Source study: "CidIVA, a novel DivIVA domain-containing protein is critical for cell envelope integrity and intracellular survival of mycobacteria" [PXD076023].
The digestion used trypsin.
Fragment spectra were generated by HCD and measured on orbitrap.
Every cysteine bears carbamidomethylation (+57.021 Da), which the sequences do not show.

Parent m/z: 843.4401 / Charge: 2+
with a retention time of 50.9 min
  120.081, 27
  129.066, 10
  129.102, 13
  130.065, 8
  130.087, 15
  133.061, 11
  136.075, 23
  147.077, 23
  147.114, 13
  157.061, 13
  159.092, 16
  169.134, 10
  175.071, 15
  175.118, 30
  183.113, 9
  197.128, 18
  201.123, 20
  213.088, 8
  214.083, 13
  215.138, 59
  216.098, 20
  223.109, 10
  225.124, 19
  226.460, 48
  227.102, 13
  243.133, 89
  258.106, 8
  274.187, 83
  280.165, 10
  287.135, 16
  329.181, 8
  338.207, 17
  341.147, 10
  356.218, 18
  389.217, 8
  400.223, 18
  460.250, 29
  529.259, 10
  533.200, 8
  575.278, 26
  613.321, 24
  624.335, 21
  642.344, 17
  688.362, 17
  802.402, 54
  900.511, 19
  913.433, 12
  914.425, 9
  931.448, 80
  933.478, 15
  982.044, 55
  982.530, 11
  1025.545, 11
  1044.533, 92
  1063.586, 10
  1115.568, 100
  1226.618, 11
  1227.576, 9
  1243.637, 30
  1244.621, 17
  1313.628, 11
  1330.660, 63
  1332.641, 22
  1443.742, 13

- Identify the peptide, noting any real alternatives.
  ELLSQALENLDADVR
ID confidence: 99%

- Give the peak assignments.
  175.118 = y_1+; 274.187 = y_2+; 389.217 = y_3+; 460.250 = y_4+; 575.278 = y_5+; 688.362 = y_6+; 802.402 = y_7+; 931.448 = y_8+; 1044.533 = y_9+; 1115.568 = y_10+; 1243.637 = y_11+; 1330.660 = y_12+; 1443.742 = y_13+; 243.133 = b_2+; 356.218 = b_3+; 642.344 = b_6+; 1226.618 = b_11+; 913.433 = y_8-H2O+; 914.425 = y_8-NH3+; 1313.628 = y_12-NH3+; 225.124 = b_2-H2O+; 338.207 = b_3-H2O+; 624.335 = b_6-H2O+; 215.138 = a_2+; 183.113 = int(LS-H2O); 201.123 = int(LS); 216.098 = int(SQ); 287.135 = int(SQA); 329.181 = int(LSQ)

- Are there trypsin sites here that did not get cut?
  It has none.

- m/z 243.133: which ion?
  The annotation at m/z 243.133 is b_2+, which stands for the first 2 residues (EL), charge 1+.

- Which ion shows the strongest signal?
  That peak, m/z 1115.568, is y_10+: the last 10 residues (ALENLDADVR), charge 1+.

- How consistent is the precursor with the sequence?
  Computed m/z 843.4389, giving +1.5 ppm error.